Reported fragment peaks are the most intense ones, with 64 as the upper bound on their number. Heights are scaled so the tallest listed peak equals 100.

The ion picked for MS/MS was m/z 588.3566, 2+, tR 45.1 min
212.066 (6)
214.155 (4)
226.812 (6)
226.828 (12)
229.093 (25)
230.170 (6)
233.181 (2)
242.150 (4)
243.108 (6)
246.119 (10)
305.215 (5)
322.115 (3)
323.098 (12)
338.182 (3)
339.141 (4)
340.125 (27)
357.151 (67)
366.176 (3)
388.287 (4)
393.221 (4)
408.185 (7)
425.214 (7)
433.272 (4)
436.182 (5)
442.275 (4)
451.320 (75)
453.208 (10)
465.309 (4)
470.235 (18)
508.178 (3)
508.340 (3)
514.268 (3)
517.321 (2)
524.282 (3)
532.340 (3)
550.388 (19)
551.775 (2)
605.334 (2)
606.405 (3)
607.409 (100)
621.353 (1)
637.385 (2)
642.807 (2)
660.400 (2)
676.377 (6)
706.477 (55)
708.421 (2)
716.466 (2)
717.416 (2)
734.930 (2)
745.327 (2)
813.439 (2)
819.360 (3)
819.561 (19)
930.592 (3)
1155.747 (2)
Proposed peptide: NNQLVGVK[+304.2071]
Posterior probability: 99%
Modifications: a TMTpro tag on K8
Formula: C45[13C]7H91N13[15N]2O15
Calculated monoisotopic mass: 1174.6995 Da
Mass error: -0.7 ppm
Backbone bonds with an ion: 6 of 7
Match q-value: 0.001
Source protein: Hypothetical abductin-like protein (Bd0834, Q6MPL5)
Protein positions: 12-19
Protein's organism: Bdellovibrio bacteriovorus
Precursor neutral mass: 1174.699 Da
Stretches of unproven order: none
Ions assigned:
b2-NH3+ 212.066
internal QL-CO 214.155
b2+ 229.093
internal QL 242.150
internal NQ 243.108
intact tag 305.215
b3-H2O+ 339.141
b3-NH3+ 340.125
b3+ 357.151
y1+ 451.320
b4-NH3+ 453.208
b4+ 470.235
y2+ 550.388
y3+ 607.409
y4+ 706.477
y5+ 819.561
y6-NH3+ 930.592

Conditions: Proteolysis was carried out with trypsin. What were the spectra measured on? Orbitrap Fusion Lumos.